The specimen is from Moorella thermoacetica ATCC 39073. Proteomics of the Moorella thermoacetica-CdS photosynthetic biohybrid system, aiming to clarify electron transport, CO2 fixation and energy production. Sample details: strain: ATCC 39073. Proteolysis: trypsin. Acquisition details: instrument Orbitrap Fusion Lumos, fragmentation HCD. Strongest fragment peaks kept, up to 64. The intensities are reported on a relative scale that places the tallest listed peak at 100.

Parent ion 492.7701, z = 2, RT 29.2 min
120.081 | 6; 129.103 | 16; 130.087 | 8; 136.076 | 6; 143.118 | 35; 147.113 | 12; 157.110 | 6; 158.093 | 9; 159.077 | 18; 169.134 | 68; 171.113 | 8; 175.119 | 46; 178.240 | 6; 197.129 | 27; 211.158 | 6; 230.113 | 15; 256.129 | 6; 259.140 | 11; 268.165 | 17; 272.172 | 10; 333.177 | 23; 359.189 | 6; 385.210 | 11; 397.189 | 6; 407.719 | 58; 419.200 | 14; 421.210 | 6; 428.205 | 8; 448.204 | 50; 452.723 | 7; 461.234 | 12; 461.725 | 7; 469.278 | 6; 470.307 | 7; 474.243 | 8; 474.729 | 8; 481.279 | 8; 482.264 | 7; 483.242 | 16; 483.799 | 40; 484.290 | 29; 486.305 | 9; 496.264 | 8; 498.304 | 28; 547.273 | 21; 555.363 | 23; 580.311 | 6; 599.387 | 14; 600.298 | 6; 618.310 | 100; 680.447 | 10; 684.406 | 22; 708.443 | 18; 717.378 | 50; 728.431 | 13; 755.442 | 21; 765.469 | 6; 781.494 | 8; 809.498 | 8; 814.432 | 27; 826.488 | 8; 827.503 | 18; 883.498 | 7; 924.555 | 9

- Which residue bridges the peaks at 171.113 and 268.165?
  The step is 97.052; proline (P) has residue mass 97.053 and matches it.

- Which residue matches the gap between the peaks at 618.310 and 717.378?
  Here the gap is 99.068, a match for valine (V) with its residue mass of 99.068.

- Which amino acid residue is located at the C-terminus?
  K, that is, lysine.

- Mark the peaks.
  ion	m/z
y1	147.113
y3	333.177
y4	448.204
y5	547.273
y6	618.310
y7	717.378
y7^2+	359.189
y8	814.432
y8^2+	407.719
b2	171.113
b3	268.165
y1-H2O	129.103
y1-NH3	130.087
y6-H2O	600.298
a2	143.118
internal VAVD	385.210
internal PVAVD	482.264

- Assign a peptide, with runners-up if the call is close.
  #1 GIPVAVDGEK	99%
Looks chimeric with: TGAAEAVLPR [z=2] - b2 159.077, y1 175.119, b3 230.113, y2 272.172, y5 555.363, y6 684.406, y7 755.442, y9 883.498